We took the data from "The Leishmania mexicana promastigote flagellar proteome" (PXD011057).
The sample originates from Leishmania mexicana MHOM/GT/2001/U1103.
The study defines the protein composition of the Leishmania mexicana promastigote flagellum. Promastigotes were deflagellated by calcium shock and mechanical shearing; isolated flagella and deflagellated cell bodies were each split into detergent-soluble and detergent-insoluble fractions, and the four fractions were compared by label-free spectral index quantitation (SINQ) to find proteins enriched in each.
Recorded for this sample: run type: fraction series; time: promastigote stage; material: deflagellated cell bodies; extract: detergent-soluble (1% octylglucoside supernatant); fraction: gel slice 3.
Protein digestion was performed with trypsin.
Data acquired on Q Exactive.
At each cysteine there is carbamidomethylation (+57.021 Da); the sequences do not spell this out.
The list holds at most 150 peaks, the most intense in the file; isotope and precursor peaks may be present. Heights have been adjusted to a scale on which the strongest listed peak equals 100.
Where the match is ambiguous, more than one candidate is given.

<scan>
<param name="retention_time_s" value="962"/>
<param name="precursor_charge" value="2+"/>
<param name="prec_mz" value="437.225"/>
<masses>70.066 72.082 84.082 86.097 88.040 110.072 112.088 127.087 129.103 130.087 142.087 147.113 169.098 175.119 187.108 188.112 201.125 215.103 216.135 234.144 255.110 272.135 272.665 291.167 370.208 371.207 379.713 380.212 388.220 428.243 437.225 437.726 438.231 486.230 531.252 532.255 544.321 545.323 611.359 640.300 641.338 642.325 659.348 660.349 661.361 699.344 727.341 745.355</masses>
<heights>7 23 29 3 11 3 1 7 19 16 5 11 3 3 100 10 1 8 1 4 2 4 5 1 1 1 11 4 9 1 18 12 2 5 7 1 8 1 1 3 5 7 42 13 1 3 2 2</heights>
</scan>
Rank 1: DVDRPGSK
Conf.: 99%
Could also be: nothing close
Mods: none | Chemical formula: C35H60N12O14 | Bonds covered: 7 of 7
Assigned peaks:
- immonium P, 70.066
- immonium V, 72.082
- immonium K-NH3, 84.082
- a1, 88.040
- immonium R-NH3, 112.088
- y1-H2O, 129.103
- y1-NH3, 130.087
- y1, 147.113
- a2, 187.108
- a2+i, 188.112
- b2, 215.103
- y2-H2O, 216.135
- y2, 234.144
- int. DR, 272.135
- y5²⁺, 272.665
- y3, 291.167
- y4-H2O, 370.208
- int. VDR, 371.207
- y7²⁺, 379.713
- y7²⁺+i, 380.212
- y4, 388.220
- p²⁺, 437.225
- p²⁺+i, 437.726
- p²⁺+2i, 438.231
- b4, 486.230
- y5, 544.321
- y5+i, 545.323
- b6, 640.300
- y6-H2O, 641.338
- y6-NH3, 642.325
- y6, 659.348
- y6+i, 660.349
- a7, 699.344
- b7, 727.341